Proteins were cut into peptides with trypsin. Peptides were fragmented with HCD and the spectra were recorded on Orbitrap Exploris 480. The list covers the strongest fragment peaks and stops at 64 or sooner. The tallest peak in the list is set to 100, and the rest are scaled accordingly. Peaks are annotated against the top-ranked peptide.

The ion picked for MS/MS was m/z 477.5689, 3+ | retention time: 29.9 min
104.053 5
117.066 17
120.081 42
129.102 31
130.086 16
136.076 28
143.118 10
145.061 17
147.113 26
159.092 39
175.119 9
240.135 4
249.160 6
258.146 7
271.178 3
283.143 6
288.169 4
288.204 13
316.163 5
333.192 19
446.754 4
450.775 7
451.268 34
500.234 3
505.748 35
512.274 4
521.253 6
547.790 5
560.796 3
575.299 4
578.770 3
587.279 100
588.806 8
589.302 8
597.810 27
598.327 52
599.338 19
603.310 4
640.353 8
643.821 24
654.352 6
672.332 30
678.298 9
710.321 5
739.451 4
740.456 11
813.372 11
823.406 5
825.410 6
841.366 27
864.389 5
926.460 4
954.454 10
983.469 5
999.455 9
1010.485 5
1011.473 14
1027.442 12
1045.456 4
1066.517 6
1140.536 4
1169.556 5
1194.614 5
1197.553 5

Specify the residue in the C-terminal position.
Lysine [K].

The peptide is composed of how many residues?
12 residues in total.

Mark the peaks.
y1 +K 147.113 | y2 +W 333.192 | y4 +GM 521.253 | y8 1010.485 | y8²⁺ 505.748 | y9²⁺ +Y 587.279 | y10²⁺ +L 643.821 | y11²⁺ +G 672.332 | b2 +SG 145.061 | b3 +L 258.146 | y1-H2O 129.102 | y1-NH3 130.086 | y2-NH3 316.163 | y9-NH3²⁺ 578.770 | b3-H2O 240.135 | a2 117.066 | immonium M 104.053 | immonium F 120.081 | immonium Y 136.076 | immonium W 159.092

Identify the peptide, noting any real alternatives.
SGLYGREFGMWK (prob. 0.99)

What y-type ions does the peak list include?
y1, y2, y4, y8, y9, y10 and y11.

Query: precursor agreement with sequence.
Error +2.5 ppm vs. calculated m/z 477.5677.